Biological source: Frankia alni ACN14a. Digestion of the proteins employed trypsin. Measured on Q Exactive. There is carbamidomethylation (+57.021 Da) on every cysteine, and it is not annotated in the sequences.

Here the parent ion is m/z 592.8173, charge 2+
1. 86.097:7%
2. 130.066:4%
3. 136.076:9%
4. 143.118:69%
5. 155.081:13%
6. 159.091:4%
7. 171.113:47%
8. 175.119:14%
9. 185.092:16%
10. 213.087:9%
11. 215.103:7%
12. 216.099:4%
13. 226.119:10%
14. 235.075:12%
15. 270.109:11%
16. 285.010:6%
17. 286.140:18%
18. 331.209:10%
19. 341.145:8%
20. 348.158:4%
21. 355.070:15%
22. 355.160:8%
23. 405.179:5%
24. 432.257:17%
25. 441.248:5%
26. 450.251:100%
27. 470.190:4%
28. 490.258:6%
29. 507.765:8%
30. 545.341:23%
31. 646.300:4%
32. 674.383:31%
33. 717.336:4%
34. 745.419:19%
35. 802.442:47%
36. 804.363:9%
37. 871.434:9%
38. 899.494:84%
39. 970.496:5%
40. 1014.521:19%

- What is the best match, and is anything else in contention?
  AVDPGAELTGVR [confident, 99%]

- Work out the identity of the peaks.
  86.097 [imm(L/I)], 143.118 [a2], 155.081 [int. PG], 171.113 [b2], 175.119 [y1], 185.092 [int. DP-CO], 213.087 [int. DP], 215.103 [int. VD], 226.119 [int. PGA], 270.109 [int. DPG], 286.140 [b3], 331.209 [y3], 341.145 [int. DPGA], 355.160 [int. PGAE], 432.257 [y4], 441.248 [y9-H2O^2], 450.251 [y9^2], 507.765 [y10^2], 545.341 [y5], 674.383 [y6], 745.419 [y7], 802.442 [y8], 899.494 [y9], 1014.521 [y10]

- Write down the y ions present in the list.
  y1, y3, y4, y5, y6, y7, y8, y9 and y10.

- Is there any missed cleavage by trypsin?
  Missed cleavages: none.

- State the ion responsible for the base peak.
  Identity of m/z 450.251: y9^2 - the last 9 residues (PGAELTGVR), charge 2+.

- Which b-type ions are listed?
  b2 and b3.